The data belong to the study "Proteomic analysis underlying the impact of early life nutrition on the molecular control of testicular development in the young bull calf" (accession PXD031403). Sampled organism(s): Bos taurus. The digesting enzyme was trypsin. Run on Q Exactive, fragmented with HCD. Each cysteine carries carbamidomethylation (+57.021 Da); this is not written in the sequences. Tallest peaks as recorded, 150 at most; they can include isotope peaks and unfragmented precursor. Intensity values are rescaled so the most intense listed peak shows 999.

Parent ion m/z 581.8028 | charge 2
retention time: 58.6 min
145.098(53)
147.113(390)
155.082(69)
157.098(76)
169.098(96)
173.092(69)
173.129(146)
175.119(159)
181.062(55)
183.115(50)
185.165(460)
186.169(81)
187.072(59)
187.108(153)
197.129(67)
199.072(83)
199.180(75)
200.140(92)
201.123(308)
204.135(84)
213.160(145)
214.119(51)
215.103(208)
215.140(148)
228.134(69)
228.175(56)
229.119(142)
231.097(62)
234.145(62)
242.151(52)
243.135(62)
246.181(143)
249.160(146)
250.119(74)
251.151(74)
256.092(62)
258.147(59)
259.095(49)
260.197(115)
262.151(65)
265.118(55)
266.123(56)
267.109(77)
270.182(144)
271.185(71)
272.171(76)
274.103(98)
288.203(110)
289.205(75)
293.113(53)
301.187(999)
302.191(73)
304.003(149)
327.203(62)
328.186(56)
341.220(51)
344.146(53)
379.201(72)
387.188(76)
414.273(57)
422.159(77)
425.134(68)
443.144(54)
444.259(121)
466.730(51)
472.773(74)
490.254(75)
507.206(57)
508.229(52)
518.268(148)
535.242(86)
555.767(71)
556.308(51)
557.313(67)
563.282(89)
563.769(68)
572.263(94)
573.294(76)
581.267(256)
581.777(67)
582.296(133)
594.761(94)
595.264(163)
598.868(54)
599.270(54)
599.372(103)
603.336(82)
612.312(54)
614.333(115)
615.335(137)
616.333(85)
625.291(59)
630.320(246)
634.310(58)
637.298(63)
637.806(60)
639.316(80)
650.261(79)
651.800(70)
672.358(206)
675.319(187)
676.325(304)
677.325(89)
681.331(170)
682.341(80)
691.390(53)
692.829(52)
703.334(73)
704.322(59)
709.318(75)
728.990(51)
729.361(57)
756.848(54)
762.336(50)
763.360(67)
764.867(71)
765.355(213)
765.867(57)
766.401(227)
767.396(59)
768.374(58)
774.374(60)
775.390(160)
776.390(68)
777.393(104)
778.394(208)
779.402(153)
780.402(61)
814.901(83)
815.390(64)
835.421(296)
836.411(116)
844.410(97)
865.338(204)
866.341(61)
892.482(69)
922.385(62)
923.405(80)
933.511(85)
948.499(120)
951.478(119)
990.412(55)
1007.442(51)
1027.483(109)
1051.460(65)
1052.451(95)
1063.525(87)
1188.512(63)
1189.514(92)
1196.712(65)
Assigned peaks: y1 (147.113), y2 (204.135), y3 (301.187), y4 (414.273), y6 (672.358), y7 (835.421), y8 (948.499), y9 (1063.525), b2 (215.103), b3 (328.186), b7-H2O (844.410), a2 (187.108), precursor-NH3(2+) (573.294), int YEE (422.159), int IYEE (535.242), y3 13C (302.191)
ID: VDIYEEIPGK - very high, 99%
Explained intensity: 20%; Bond coverage: 8 of 9; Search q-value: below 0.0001; Taxon: Bos taurus; Observed mass: 1161.591 Da
Probable second peptide in the scan: SQHQGPDDIYLDDLK [z=3] - y2 (260.197), y4 (490.254), y5 (603.336), y6 (766.401), b8 (865.338)